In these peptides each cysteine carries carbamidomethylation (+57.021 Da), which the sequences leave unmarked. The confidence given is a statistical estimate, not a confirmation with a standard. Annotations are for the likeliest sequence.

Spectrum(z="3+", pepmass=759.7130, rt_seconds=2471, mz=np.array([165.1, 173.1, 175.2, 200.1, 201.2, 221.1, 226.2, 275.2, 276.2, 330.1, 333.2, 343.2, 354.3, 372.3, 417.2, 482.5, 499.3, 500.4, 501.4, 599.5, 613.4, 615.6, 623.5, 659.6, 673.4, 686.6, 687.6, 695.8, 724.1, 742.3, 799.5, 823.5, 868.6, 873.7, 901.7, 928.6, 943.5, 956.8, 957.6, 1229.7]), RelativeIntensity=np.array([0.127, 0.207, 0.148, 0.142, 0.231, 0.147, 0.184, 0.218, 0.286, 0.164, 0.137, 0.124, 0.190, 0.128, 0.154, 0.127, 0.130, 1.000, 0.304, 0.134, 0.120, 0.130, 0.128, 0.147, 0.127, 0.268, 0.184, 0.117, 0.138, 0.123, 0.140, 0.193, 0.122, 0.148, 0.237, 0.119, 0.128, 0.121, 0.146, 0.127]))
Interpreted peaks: y2 +KK 275.2, y4 +PK 500.4, y5 +V 599.5, y6 +S 686.6, y7 +I 799.5, y8 +E 928.6, y11 +GED 1229.7, y11^2 615.6, y15^2 823.5, y17^2 +GV 901.7, b2 +VT 201.2, y4-18 482.5, b3-18 330.1, a2 173.1, y4 13C 501.4
Peptide candidates:
1. VTFQGVGDEDGEDEISVPKKK - 99%
Chemical formula: C98H157N25O37
Monoisotopic mass: 2276.1172 Da
Bond coverage: 10 of 20
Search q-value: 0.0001
Source protein: CD2 antigen cytoplasmic tail-binding protein 2 (Cd2bp2, Q9CWK3)
Protein positions: 6-26
Order not shown by the fragments: V1-T2, F3-Q4, G5-V6, G7-D10, G11-D13, P18-K19

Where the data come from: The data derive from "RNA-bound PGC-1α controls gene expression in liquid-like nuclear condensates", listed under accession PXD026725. The biological material was derived from Mus musculus. Protease: trypsin. Fragments were measured at unit resolution, so match them within 0.5 m/z.